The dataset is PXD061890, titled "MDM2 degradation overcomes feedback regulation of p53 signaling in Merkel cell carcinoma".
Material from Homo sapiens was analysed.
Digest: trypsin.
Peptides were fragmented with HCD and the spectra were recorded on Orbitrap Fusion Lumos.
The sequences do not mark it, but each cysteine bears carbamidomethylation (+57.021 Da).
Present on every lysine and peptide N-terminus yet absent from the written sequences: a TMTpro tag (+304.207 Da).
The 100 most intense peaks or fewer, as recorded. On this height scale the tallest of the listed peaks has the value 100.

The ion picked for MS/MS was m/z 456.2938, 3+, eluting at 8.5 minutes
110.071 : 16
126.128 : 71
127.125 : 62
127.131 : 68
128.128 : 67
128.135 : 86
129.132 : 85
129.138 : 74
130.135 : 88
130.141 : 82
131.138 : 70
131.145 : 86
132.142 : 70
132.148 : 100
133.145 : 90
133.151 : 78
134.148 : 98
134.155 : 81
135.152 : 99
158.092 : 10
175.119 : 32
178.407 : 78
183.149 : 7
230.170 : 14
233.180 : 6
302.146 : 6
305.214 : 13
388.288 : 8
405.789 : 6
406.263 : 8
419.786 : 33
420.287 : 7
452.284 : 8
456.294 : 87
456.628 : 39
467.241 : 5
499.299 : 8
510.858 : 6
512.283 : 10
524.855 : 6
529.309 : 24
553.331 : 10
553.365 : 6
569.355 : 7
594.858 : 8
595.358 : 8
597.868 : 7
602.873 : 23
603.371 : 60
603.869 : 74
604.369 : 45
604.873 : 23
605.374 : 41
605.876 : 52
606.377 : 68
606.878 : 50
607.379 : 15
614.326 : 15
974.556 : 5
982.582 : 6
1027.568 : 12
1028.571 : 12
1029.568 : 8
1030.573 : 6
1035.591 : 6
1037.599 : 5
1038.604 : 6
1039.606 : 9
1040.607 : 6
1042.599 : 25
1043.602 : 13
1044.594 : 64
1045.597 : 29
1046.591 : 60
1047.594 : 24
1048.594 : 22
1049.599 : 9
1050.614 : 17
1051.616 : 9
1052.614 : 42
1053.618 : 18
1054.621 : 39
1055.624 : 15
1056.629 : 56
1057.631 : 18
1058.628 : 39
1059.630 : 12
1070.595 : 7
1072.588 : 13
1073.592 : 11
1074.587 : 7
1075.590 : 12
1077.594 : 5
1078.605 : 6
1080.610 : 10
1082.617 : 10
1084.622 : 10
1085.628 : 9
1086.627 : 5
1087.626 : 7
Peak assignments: y1 +R = 175.12, y5 = 529.31, b1 +T = 406.26, b2++ +K = 419.79, b4++ +PL = 524.86, b5++ +G = 553.37, y1-NH3 = 158.09, y3-NH3 = 302.15, y5-NH3 = 512.28, precursor+++ = 456.29, intact tag = 305.21, reporter ion = 126.13, reporter ion = 127.13, reporter ion = 127.13, reporter ion = 128.13, reporter ion = 128.14, reporter ion = 129.13, reporter ion = 129.14, reporter ion = 130.14, reporter ion = 130.14, reporter ion = 131.14, reporter ion = 131.15, reporter ion = 132.14, reporter ion = 132.15, reporter ion = 133.15, reporter ion = 133.15, reporter ion = 134.15, reporter ion = 134.16, reporter ion = 135.15, b2++ isotope = 420.29, precursor+++ isotope = 456.63
Proposed sequence: TKPLGSR, fairly high, 90%
Error: +0.5 ppm
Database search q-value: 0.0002
Organism: Homo sapiens